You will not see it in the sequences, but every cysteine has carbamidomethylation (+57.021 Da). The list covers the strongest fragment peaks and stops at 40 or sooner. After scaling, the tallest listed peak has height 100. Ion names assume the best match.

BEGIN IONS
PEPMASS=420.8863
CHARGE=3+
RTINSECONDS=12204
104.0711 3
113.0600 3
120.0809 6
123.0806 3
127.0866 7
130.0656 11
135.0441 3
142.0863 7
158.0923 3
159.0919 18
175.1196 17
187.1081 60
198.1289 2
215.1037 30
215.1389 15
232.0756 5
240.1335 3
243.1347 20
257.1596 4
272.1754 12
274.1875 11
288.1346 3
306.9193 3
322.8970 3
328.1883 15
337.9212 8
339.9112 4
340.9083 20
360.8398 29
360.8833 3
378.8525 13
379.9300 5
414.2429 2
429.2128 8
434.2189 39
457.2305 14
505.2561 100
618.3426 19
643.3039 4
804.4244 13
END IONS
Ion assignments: {"y(1)": 175.12, "y(2)": 274.19, "y(3)": 434.22, "y(4)": 505.26, "y(5)": 618.34, "y(6)": 804.42, "b(2)": 215.10, "b(3)": 328.19, "b(4)": 457.23, "b(5)": 643.30, "y(1)-NH3": 158.09, "y(2)-NH3": 257.16, "a(2)": 187.11, "int LE-CO": 215.14, "int AC": 232.08, "int LE": 243.13, "int LEW": 429.21, "immonium W": 159.09}
What it could be:
  DVLEWIACVR: firm
Molecular formula: C56H89N15O16S; Calculated mass: 1259.6332 Da; Explained intensity: 72%; Cleavages seen: 8 of 9; Source protein: Prolyl endopeptidase (PREP, P48147); Order taken from the database: D1-V2

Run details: The sample originates from Homo sapiens. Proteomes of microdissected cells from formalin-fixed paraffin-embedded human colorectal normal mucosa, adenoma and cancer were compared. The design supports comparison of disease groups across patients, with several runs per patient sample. Experimental condition: material: colorectal tissue, microdissected cells (FFPE); clinical group: adenoma. Digestion enzyme: trypsin. Acquired with HCD fragmentation.